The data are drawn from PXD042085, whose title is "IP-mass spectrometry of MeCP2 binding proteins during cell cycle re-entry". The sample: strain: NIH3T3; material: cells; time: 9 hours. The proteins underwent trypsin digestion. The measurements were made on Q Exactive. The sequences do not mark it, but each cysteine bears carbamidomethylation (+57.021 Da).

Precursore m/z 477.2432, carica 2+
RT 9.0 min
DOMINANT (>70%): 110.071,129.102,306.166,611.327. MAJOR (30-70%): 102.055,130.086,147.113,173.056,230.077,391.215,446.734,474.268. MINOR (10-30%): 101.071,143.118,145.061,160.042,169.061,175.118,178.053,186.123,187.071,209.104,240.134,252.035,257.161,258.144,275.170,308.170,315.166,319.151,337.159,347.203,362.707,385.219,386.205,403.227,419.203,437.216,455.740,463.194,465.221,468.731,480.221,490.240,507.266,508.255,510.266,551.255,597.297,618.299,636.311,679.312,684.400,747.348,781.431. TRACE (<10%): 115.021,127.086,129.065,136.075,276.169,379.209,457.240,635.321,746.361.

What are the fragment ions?
101.071 immonium Q; 102.055 immonium E; 110.071 immonium H; 129.102 y1-H2O; 130.086 y1-NH3; 145.061 a1; 147.113 y1; 173.056 b1; 209.104 int HA; 230.077 b2; 257.161 y2-H2O; 258.144 y2-NH3; 275.170 y2; 306.166 y5 2+; 308.170 int GIH; 315.166 a3; 337.159 int HAQ; 362.707 y6 2+; 379.209 int GIHA; 385.219 y3-H2O; 386.205 y3-NH3; 391.215 y7 2+; 403.227 y3; 457.240 y4-NH3; 465.221 int HAQQ; 468.731 precursor-NH3 2+; 474.268 y4; 480.221 b4; 551.255 b5; 611.327 y5; 679.312 b6; 781.431 y7

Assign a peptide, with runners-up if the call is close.
[+43.0058]-EGIHAQQK - 0.90

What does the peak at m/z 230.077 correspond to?
The ion b2 gives the peak at m/z 230.077; it corresponds to the first 2 residues (EG), charge 1+.

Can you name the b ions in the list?
b1, b2, b4, b5 and b6.

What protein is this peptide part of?
Alpha-S1-casein (CSN1S1, P02662, Bos taurus), residues 140 to 147.

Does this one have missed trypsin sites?
None.